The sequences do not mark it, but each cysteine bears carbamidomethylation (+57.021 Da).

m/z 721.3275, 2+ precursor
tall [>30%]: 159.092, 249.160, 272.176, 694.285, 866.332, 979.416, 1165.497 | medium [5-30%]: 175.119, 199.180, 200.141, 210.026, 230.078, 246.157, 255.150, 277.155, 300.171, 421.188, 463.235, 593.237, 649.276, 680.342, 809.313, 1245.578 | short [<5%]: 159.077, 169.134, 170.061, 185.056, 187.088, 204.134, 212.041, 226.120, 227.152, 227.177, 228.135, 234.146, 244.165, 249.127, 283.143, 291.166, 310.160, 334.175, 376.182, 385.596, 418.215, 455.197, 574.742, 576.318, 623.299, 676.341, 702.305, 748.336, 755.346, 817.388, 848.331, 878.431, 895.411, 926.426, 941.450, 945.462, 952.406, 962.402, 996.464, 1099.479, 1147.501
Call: YIWIGDTGDMDR
Match probability: 0.99
Mods: none | Elemental formula: C63H92N16O21S | Theoretical neutral mass: 1440.6344 Da | Error: +4.2 ppm | Intensity explained: 72% | Bond coverage: 8 of 11 | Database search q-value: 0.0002 | Observed mass: 1440.640 Da | Residues whose order the peaks leave open: Y1-I2, G8-D9, M10-D11
Ion assignments: 866.332 (y8), 159.092 (Imm-W), 249.160 (a2), 1165.497 (y10), 979.416 (y9), 694.285 (y6), 272.176 (int(IW-28)), 175.119 (y1), 277.155 (b2), 421.188 (y3), 463.235 (b3), 300.171 (int(IW)), 809.313 (y7), 593.237 (y5), 848.331 (y8-18), 574.742 (y10-17^2), 576.318 (b4), 159.077 (int(TG))

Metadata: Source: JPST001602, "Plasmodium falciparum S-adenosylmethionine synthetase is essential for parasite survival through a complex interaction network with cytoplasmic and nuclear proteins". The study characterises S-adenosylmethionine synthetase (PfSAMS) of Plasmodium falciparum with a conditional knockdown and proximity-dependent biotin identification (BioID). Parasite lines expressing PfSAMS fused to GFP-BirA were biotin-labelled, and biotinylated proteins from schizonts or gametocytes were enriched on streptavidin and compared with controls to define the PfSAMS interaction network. Experimental condition: organism: Plasmodium falciparum; strain: NF54; extract: streptavidin pull-down of biotinylated proteins; method: nanoLC-MS/MS Orbitrap Exploris 480 DDA positive mode. The protease used was trypsin. Ions fragmented via HCD.